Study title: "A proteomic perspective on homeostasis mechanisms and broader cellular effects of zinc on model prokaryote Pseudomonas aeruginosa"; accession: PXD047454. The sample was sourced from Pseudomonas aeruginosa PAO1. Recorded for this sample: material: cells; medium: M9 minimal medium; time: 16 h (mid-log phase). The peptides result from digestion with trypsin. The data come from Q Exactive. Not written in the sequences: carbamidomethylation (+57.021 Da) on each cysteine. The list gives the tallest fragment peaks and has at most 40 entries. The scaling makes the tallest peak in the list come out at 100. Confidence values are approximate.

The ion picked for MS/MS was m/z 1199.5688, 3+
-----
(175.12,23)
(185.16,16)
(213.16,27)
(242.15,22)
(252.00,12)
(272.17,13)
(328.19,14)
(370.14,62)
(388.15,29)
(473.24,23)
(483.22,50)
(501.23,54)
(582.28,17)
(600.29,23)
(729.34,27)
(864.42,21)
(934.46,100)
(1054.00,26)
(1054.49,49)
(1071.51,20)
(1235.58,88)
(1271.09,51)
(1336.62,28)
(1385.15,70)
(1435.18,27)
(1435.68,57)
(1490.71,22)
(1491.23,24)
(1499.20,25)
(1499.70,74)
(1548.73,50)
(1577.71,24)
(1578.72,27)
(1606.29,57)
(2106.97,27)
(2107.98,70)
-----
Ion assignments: 175.12 y1+ +R, 272.17 y2+ +P, 934.46 y8+, 1071.51 y9+ +H, 1577.71 y13+, 2106.97 y17+, 1054.00 y17++, 1235.58 y20++ +PEH, 1271.09 y21++ +A, 1385.15 y23++ +VE, 1499.20 y25++ +EV, 1548.73 y26++ +V, 388.15 b5+, 501.23 b6+ +L, 600.29 b7+ +V, 729.34 b8+ +E, 1490.71 b15+, 1054.49 y9-NH3+, 370.14 b5-H2O+, 483.22 b6-H2O+, 582.28 b7-H2O+, 473.24 a6+, 185.16 internal LV-CO, 213.16 internal LV, 242.15 internal GAL, 328.19 internal VEV, 1499.70 y25++ isotope
Sequence: SGDGALVEVVEAPEHPWFVACQFHPEFTSTPR - strong, 90%
Modifications: only the fixed ones
Elemental formula: C163H234N42O49S
Calculated monoisotopic mass: 3595.6831 Da
Share of listed intensity explained: 76%
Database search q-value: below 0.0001
Protein's organism: Pseudomonas aeruginosa